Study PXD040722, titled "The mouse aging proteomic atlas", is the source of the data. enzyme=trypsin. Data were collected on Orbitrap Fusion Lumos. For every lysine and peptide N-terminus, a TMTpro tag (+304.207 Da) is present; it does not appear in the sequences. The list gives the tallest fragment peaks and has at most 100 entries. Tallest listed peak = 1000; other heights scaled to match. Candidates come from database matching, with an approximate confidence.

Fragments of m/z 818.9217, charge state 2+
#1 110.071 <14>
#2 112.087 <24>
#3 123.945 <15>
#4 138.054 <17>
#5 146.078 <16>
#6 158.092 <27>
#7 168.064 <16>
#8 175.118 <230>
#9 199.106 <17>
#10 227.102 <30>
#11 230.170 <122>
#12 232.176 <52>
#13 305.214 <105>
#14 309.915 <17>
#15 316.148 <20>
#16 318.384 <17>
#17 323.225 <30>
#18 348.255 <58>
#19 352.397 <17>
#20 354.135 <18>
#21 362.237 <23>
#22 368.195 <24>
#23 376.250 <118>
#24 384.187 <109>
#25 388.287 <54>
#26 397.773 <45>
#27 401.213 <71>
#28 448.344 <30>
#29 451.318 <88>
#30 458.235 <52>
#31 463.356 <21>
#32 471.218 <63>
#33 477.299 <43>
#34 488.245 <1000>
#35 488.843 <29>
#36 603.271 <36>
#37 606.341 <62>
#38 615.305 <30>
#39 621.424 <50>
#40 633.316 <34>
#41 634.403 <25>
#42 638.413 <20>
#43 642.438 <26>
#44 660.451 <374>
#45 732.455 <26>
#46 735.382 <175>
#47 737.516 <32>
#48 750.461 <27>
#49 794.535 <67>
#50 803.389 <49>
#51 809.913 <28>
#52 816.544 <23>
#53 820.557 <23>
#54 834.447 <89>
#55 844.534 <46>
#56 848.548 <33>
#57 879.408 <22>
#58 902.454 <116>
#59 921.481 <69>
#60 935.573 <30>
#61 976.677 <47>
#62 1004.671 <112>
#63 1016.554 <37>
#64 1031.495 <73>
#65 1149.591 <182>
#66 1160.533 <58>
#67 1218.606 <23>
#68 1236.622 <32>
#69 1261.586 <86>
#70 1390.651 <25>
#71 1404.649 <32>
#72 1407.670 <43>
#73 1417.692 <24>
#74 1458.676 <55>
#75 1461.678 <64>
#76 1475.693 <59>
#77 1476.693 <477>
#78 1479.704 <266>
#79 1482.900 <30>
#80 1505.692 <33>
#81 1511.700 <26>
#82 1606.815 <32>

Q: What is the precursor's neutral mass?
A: Neutral mass = 2 × (m/z − 1.00728) = 1635.829 Da.

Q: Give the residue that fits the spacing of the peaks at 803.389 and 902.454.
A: Gap of 99.065 observed, consistent with residue mass 99.068 for valine (V).

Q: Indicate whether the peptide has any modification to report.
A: No, there is none to report.

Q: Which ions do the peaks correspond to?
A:
  175.118 y1
  401.213 y3
  488.245 y4
  603.271 y5
  803.389 y7
  902.454 y8
  1031.495 y9
  1160.533 y10
  1261.586 y11
  376.250 b1
  477.299 b2
  606.341 b3
  735.382 b4
  834.447 b5
  921.481 b6
  1149.591 b8
  1236.622 b9
  158.092 y1-NH3
  384.187 y3-NH3
  471.218 y4-NH3
  1016.554 b7-H2O
  1218.606 b9-H2O
  348.255 a1
  809.913 p-H2O++
  199.106 int. PE-CO
  227.102 int. PE
  316.148 int. EVS
  112.087 immonium R-NH3
  305.214 whole tag

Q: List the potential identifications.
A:
1. ATEEVSLDSPER, 99%

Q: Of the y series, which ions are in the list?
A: y1, y3, y4, y5, y7, y8, y9, y10 and y11.